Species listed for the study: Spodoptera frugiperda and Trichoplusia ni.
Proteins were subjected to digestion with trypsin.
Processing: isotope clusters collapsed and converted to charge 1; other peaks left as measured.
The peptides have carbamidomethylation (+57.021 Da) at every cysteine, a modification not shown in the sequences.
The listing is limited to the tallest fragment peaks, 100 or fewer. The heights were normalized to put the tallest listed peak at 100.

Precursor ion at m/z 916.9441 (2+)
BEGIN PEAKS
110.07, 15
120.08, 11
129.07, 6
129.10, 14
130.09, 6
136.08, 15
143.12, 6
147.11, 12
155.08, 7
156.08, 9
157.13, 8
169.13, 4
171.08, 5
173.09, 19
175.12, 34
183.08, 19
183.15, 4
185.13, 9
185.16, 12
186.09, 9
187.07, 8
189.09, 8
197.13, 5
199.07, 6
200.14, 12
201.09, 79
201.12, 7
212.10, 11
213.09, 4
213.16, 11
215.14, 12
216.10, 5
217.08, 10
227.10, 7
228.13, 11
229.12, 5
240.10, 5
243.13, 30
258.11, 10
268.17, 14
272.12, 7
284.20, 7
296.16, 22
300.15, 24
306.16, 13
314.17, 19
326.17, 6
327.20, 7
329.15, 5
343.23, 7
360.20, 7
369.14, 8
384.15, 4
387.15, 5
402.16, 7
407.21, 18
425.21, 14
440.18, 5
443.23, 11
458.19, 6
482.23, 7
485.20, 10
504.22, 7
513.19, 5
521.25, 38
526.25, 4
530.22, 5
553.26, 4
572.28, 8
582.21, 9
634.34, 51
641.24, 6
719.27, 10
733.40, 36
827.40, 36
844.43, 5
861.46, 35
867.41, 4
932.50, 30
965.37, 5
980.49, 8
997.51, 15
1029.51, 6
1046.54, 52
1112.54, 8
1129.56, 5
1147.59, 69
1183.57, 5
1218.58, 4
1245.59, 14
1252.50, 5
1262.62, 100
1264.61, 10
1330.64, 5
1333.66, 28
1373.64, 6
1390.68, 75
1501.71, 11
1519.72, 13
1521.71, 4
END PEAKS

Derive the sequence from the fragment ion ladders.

The precursor appears at m/z 916.9441 with charge 2+; its neutral mass is 1831.874 Da.

y ladder from the C-terminus, baseline water + proton = 19.018:
y1 175.12: +156.10 = R
y2 306.16: +131.04 = M
y3 407.21: +101.05 = T
y4 521.25: +114.04 = N
y5 634.34: +113.09 = L/I
y6 733.40: +99.06 = V
y7 861.46: +128.06 = Q
y8 932.50: +71.04 = A
y9 1046.54: +114.04 = N
y10 1147.59: +101.05 = T
y11 1262.62: +115.03 = tentatively D
y12 1333.66: +71.04 = A
y13 1390.68: +57.02 = G
y14 1519.72: +129.04 = E
From the final y ion to the full peptide (MH+): 313.16 = a gap (residues unknown)

For the b series, read from the N-terminus and start from a proton (1.007):
b2 201.09: +200.08 = a gap that could be A + E
b3 314.17: +113.08 = L/I

Together the steps give <200.08>LEGA<115.03>TNAQVLNTMR, with each open stretch written as its mass. Each L may be isoleucine.

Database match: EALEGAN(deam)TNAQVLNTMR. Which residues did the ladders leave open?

Gap 200.08 -> EA (200.080)
Gap 115.03 -> N(deam) (115.027)
Peptide mass: 1831.873 Da (calculated).

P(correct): 99%
Peak assignments: [(1262.62, "y11"), (201.09, "b2"), (1390.68, "y13"), (1147.59, "y10"), (1046.54, "y9"), (634.34, "y5"), (521.25, "y4"), (733.40, "y6"), (861.46, "y7"), (175.12, "y1"), (932.50, "y8"), (243.13, "internal LE"), (1333.66, "y12"), (300.15, "internal LEG"), (296.16, "b3-H2O"), (173.09, "a2"), (183.08, "b2-H2O"), (314.17, "b3"), (407.21, "y3"), (1245.59, "y11-NH3"), (306.16, "y2"), (1519.72, "y14"), (200.14, "internal QV-CO"), (215.14, "internal LE-CO"), (185.16, "internal VL-CO"), (228.13, "internal QV"), (213.16, "internal VL"), (1501.71, "y14-H2O"), (258.11, "internal EGA"), (217.08, "internal N(deam)T"), (185.13, "internal AL"), (186.09, "internal NA"), (187.07, "internal EG"), (189.09, "internal N(deam)T-CO"), (157.13, "internal AL-CO"), (504.22, "y4-NH3"), (482.23, "b5-H2O"), (402.16, "internal AN(deam)TN"), (327.20, "internal VLN"), (1029.51, "y9-NH3"), (199.07, "internal N(deam)T-H2O"), (129.07, "internal GA"), (1373.64, "y13-NH3"), (216.10, "internal TN"), (240.10, "internal EGA-H2O"), (844.43, "y7-NH3"), (553.26, "b6-H2O")]